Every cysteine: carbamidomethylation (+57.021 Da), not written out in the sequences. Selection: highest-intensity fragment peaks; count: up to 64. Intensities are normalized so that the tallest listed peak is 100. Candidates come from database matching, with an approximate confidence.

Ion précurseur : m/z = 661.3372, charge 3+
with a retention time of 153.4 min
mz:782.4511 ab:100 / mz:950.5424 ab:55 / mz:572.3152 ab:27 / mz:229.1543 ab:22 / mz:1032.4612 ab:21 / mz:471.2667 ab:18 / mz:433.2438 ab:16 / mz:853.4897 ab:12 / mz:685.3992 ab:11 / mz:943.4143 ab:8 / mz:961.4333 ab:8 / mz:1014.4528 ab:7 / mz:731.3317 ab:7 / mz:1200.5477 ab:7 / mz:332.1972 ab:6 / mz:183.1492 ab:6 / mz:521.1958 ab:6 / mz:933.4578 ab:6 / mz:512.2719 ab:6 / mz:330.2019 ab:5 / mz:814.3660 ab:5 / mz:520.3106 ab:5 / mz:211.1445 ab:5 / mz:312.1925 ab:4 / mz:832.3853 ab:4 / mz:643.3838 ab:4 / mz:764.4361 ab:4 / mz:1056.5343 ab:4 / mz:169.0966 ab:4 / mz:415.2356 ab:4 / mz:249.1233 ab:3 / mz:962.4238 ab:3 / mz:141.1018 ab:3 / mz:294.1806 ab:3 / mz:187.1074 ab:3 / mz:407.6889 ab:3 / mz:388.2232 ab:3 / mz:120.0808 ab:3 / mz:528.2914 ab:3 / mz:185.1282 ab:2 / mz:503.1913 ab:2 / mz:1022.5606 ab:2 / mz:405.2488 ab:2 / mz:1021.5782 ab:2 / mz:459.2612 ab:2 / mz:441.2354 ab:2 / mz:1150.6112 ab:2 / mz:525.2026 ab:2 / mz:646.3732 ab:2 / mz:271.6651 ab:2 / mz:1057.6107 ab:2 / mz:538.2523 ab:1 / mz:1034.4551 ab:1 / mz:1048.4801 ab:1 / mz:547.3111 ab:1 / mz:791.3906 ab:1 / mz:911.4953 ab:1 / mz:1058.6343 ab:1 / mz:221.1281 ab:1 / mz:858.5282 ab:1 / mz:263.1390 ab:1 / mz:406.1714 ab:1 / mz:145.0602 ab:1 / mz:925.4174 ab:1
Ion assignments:
m/z 471.2667: y4
m/z 572.3152: y5 +T
m/z 685.3992: y6 +I
m/z 782.4511: y7 +P
m/z 853.4897: y8 +A
m/z 950.5424: y9 +P
m/z 1021.5782: y10 +A
m/z 1150.6112: y11 +E
m/z 145.0602: b2 +SG
m/z 406.1714: b5 +GGF
m/z 521.1958: b6 +D
m/z 731.3317: b8 +PL
m/z 832.3853: b9 +T
m/z 961.4333: b10 +E
m/z 1032.4612: b11 +A
m/z 1200.5477: b13 +PA
m/z 764.4361: y7-H2O
m/z 503.1913: b6-H2O
m/z 814.3660: b9-H2O
m/z 943.4143: b10-H2O
m/z 1014.4528: b11-H2O
m/z 141.1018: AP-CO internal
m/z 169.0966: AP internal
m/z 183.1492: PL-CO internal
m/z 211.1445: PL internal
m/z 294.1806: PLT-H2O internal
m/z 312.1925: PLT internal
m/z 441.2354: PLTE internal
m/z 512.2719: PLTEA internal
m/z 120.0808: immonium F
Matches:
  SGGGFDPLTEAPAPITPAQR 0.99
Modified residues: none; Molecular formula: C87H136N24O29; Matched intensity: 74%; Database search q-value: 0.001; Taxon: Schaalia odontolytica

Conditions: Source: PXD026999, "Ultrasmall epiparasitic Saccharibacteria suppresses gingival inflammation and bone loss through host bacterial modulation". The biological material was derived from Schaalia odontolytica. Conditions of this sample: material: cell wall; medium: brain heart infusion (BHI) broth; time: 24 h growth; extract: mutanolysin-released cell wall proteins. Proteins were subjected to digestion with trypsin. Acquisition was done on Orbitrap Fusion.